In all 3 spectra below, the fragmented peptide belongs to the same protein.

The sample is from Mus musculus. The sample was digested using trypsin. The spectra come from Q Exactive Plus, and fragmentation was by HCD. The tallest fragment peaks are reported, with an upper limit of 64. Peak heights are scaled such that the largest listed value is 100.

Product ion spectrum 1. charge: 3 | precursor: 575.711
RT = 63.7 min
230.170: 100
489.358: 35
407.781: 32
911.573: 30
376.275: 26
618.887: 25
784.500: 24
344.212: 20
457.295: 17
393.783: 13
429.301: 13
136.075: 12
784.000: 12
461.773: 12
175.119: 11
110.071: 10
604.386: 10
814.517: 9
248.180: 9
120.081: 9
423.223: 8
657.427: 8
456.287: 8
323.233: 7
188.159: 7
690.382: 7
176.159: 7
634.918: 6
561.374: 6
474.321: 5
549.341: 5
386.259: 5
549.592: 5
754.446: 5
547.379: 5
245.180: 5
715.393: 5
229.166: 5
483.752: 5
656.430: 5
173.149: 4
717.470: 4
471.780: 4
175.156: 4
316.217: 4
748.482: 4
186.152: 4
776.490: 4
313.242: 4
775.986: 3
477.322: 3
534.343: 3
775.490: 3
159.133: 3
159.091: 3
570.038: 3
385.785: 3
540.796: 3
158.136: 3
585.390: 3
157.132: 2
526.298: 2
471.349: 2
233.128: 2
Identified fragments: 376.275 y1, 489.358 y2, 245.180 y2 2+, 604.386 y3, 717.470 y4, 814.517 y5, 911.573 y6, 456.287 y6 2+, 634.918 y7 2+, 344.212 b1, 457.295 b2, 407.781 b3 2+, 561.374 b6 2+, 618.887 b7 2+, 471.349 y2-H2O, 316.217 a1, 429.301 a2, 570.038 parent-NH3 3+, 423.223 PPLD internal, 230.170 intact tag
Possible sequences:
1. (+229.16)-NIK(+229.16)PPLDLK(+229.16) [secure, 99%]

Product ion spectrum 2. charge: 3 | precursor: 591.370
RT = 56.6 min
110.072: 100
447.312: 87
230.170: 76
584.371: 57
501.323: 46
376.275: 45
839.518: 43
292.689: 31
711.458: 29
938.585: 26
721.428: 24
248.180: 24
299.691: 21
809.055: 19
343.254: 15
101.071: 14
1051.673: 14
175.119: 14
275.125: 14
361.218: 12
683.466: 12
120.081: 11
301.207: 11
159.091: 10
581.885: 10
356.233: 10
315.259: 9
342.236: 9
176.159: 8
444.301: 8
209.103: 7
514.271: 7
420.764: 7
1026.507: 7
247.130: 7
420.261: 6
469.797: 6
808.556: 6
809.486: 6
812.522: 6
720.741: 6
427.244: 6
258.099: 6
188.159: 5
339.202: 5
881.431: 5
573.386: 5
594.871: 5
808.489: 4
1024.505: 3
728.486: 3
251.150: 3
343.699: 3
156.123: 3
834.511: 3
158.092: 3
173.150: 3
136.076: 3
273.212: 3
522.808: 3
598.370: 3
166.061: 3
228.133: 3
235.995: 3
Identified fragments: 376.275 y1, 447.312 y2, 584.371 y3, 292.689 y3 2+, 721.428 y4, 361.218 y4 2+, 834.511 y5, 343.254 b1, 444.301 b2, 501.323 b3, 598.370 b4, 711.458 b5, 839.518 b6, 938.585 b7, 1051.673 b8, 594.871 b9 2+, 522.808 y7-NH3 2+, 315.259 a1, 683.466 a5, 209.103 HA internal, 228.133 QV internal, 247.130 HH-CO internal, 251.150 IH internal, 275.125 HH internal, 339.202 PIQ internal, 101.071 Imm-Q, 110.072 Imm-H, 230.170 intact tag
Possible sequences:
1. (+229.16)-LTGPIQVIHHAK(+229.16) [secure, 99%]

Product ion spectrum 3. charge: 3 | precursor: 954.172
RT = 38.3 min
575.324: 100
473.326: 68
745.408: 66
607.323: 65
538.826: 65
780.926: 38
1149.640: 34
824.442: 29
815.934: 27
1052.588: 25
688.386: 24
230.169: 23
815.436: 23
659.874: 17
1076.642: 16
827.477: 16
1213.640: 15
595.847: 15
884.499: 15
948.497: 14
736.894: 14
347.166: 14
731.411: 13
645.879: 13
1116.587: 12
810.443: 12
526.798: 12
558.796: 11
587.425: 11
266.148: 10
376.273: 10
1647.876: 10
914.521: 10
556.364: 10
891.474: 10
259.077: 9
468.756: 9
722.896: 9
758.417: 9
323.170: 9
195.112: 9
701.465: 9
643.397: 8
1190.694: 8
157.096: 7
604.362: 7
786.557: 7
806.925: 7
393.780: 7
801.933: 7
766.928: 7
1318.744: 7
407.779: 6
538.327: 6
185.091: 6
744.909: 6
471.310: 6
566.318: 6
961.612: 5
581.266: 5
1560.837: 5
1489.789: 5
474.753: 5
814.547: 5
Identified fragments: 376.273 y1, 473.326 y2, 891.474 y6, 948.497 y7, 474.753 y7 2+, 1116.587 y9, 558.796 y9 2+, 1213.640 y10, 607.323 y10 2+, 587.425 b1, 701.465 b2, 814.547 b3, 407.779 b3 2+, 961.612 b4, 1076.642 b5, 538.826 b5 2+, 1190.694 b6, 595.847 b6 2+, 1318.744 b7, 659.874 b7 2+, 688.386 b8 2+, 745.408 b9 2+, 1560.837 b10, 780.926 b10 2+, 1647.876 b11, 824.442 b11 2+, 556.364 y3-CH4SO, 643.397 y4-CH4SO, 827.477 y6-CH4SO, 884.499 y7-CH4SO, 1052.588 y9-CH4SO, 526.798 y9-CH4SO 2+, 1149.640 y10-CH4SO, 575.324 y10-CH4SO 2+, 736.894 b9-NH3 2+, 815.436 b11-H2O 2+, 815.934 b11-NH3 2+, 786.557 a3, 157.096 SP-CO internal, 185.091 SP internal, 195.112 PP internal, 266.148 PPA internal, 323.170 PPAG internal, 230.169 intact tag
Possible sequences:
1. (+229.16)-K(+229.16)NLFDNQGNASPPAGPSSM(+15.99)PK(+229.16) [secure, 99%]

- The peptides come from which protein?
  FYN-binding protein 1 (Fyb1, O35601).

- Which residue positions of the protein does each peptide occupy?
  KNLFDNQGNASPPAGPSSMPK (36-56), NIKPPLDLK (411-419), LTGPIQVIHHAK (494-505).

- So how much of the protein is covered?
  5% of the sequence (42 out of 819 residues).